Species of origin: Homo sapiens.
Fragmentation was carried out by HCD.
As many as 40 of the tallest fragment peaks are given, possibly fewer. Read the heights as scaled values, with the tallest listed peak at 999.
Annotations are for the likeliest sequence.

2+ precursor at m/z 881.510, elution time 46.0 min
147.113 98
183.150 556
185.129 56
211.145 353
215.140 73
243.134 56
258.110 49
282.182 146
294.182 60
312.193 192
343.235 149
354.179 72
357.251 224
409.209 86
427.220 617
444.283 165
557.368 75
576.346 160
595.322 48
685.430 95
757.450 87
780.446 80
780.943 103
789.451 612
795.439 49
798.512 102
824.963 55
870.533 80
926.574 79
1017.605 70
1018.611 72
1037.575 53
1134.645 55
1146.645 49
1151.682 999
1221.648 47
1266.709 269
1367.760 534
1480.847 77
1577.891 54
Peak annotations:
y1: 147.113
y3: 357.251
y4: 444.283
y5: 557.368
y6: 685.430
y7: 798.512
y8: 926.574
y10: 1151.682
y10^2: 576.346
y11: 1266.709
y12: 1367.760
y13: 1480.847
y14: 1577.891
y14^2: 789.451
y15^2: 824.963
b2: 185.129
b3: 282.182
y14-H2O^2: 780.446
y14-NH3^2: 780.943
internal PI-CO: 183.150
internal PI: 211.145
internal IT: 215.140
internal PIT-H2O: 294.182
internal PIT: 312.193
internal PQQ: 354.179
internal PITD: 427.220
internal PQQLQ: 595.322
Hits:
1) LAPITDPQQLQLSPLK (prob. 99%)
Modified residues: none
Matched intensity: 87%
Protein match: Ribonucleoside-diphosphate reductase subunit M2 (RRM2, P31350)
Position in protein: 8-23
Organism: Homo sapiens
Order taken from the database: P7-Q8, P14-L15